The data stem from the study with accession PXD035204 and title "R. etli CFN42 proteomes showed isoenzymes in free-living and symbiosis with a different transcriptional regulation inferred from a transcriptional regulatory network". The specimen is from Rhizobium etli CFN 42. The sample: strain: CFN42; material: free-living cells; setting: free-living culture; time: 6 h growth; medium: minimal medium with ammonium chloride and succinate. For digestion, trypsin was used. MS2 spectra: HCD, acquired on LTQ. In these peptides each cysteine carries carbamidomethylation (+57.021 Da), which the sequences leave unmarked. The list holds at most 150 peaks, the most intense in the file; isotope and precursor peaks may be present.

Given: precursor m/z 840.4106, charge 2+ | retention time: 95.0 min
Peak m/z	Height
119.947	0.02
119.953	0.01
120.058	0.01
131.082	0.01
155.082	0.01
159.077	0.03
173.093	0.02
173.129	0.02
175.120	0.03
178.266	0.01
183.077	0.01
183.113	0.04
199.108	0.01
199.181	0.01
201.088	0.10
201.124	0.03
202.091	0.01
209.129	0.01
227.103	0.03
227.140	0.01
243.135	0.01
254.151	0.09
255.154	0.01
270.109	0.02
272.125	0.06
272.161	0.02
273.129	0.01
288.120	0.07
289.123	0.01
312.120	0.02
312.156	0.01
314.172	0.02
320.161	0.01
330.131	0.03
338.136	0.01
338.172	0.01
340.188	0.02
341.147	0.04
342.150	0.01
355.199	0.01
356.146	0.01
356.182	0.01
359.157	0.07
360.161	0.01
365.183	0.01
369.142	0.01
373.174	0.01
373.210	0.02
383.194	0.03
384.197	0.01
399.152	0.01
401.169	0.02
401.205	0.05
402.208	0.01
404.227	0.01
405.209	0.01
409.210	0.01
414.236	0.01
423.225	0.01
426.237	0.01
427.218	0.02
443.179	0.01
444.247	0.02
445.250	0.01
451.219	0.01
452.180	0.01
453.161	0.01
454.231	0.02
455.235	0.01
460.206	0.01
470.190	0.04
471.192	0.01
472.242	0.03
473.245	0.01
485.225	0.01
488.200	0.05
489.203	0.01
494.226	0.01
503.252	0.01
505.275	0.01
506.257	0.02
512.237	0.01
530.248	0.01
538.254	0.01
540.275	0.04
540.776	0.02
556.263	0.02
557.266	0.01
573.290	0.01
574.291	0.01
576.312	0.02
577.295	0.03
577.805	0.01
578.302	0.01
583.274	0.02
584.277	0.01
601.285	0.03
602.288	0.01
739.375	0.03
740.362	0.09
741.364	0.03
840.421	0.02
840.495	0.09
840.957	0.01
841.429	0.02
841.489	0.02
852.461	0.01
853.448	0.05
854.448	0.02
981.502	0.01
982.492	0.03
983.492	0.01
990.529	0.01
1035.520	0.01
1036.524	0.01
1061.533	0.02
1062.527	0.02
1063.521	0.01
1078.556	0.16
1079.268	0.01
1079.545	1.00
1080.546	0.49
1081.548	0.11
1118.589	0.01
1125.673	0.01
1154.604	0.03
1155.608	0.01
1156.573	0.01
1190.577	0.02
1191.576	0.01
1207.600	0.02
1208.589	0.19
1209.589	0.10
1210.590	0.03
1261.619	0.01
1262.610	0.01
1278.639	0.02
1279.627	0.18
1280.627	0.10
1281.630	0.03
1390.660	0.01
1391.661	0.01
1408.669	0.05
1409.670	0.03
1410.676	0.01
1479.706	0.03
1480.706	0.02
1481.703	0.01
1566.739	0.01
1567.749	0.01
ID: LSAEAEPEIYATTQ[+0.9840]R
How sure: 95%
Molecular formula: C72H114N18O28; Precursor mass error: +1.0 ppm; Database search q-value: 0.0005; From protein: Phosphoenolpyruvate carboxykinase (ATP) (pckA, Q2KE66); Precursor neutral mass: 1678.807 Da; Residues whose order the peaks leave open: T13-Q14
Peak annotations: 131.082 [int(SA-CO)], 155.082 [int(AT-H2O)], 159.077 [int(SA)], 173.093 [int(AT)], 173.129 [a2], 175.120 [y1], 183.077 [int(AE-H2O)], 183.113 [b2-H2O], 199.108 [int(EP-CO)], 201.088 [int(AE)], 201.124 [b2], 202.091 [int(AE) M+1], 227.103 [int(EP)], 243.135 [int(EI)], 254.151 [b3-H2O], 255.154 [b3-H2O M+1], 270.109 [int(SAE-H2O)], 272.125 [int(AEA)], 272.161 [b3], 273.129 [int(AEA) M+1], 288.120 [int(SAE)], 289.123 [int(SAE) M+1], 312.120 [int(EAE-H2O)], 330.131 [int(EAE)], 338.136 [int(EPE-H2O)], 340.188 [int(PEI)], 356.146 [int(EPE)], 359.157 [int(SAEA)], 360.161 [int(SAEA) M+1], 373.210 [a4], 383.194 [b4-H2O], 384.197 [b4-H2O M+1], 401.169 [int(AEAE)], 401.205 [b4], 402.208 [b4 M+1], 405.209 [y3], 427.218 [y7++], 444.247 [a5], 445.250 [a5 M+1], 454.231 [b5-H2O], 455.235 [b5-H2O M+1], 472.242 [b5], 473.245 [b5 M+1], 503.252 [int(PEIY)], 506.257 [y4], 540.275 [y9++], 540.776 [y9++ M+1], 573.290 [a6], 574.291 [int(PEIYA)], 577.295 [y5], 578.302 [y5 M+1], 583.274 [b6-H2O], 584.277 [b6-H2O M+1], 601.285 [b6], 602.288 [b6 M+1], 740.362 [y6], 741.364 [y6 M+1], 853.448 [y7], 854.448 [y7 M+1], 982.492 [y8], 983.492 [y8 M+1], 1061.533 [y9-H2O], 1079.545 [y9], 1080.546 [y9 M+1], 1081.548 [y9 M+2], 1156.573 [b11-H2O], 1190.577 [y10-H2O], 1191.576 [y10-H2O M+1], 1208.589 [y10], 1209.589 [y10 M+1], 1210.590 [y10 M+2], 1261.619 [y11-H2O], 1279.627 [y11], 1280.627 [y11 M+1], 1281.630 [y11 M+2], 1390.660 [y12-H2O], 1391.661 [y12-H2O M+1], 1408.669 [y12], 1409.670 [y12 M+1], 1410.676 [y12 M+2], 1479.706 [y13], 1480.706 [y13 M+1], 1481.703 [y13 M+2], 1566.739 [y14], 1567.749 [y14 M+1]